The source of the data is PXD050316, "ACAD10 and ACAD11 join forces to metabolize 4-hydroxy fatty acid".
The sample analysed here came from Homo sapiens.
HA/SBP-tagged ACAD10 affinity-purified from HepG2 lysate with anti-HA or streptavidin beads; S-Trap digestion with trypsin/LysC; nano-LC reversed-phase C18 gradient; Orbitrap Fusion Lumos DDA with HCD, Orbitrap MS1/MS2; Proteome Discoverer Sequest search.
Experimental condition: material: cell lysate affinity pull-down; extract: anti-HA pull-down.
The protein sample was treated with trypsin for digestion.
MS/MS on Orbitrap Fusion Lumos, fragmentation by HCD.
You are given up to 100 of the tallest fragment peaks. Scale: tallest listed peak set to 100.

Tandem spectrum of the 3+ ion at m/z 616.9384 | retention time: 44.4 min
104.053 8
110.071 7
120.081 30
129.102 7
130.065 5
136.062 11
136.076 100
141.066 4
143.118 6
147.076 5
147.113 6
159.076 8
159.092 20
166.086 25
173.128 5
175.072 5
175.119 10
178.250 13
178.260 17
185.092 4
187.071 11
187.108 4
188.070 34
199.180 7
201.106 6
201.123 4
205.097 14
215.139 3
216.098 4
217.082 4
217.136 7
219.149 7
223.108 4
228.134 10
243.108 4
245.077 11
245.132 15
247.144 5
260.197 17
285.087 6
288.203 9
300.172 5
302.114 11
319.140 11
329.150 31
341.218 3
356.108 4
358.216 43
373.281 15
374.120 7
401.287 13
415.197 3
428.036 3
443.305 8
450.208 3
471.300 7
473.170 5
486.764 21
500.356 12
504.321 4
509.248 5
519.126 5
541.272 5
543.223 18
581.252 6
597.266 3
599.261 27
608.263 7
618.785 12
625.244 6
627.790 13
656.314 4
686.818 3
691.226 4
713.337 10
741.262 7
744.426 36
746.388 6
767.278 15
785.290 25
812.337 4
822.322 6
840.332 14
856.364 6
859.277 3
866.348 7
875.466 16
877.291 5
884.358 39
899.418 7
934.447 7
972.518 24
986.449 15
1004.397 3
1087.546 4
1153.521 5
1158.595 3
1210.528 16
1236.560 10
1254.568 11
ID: GEDEEMADPMEDVIIR - near certain
Modified residues: none; Formula: C75H121N19O31S2; Intensity explained: 17%; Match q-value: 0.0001; Species: Homo sapiens
Fragment annotation: 104.053 -> immonium M | 159.076 -> a2 | 175.119 -> y1 | 187.071 -> b2 | 288.203 -> y2 | 401.287 -> y3 | 486.764 -> y8(2+) | 500.356 -> y4 | 691.226 -> b6 | 744.426 -> y6 | 859.277 -> b8-H2O | 875.466 -> y7 | 877.291 -> b8 | 972.518 -> y8 | 1087.546 -> y9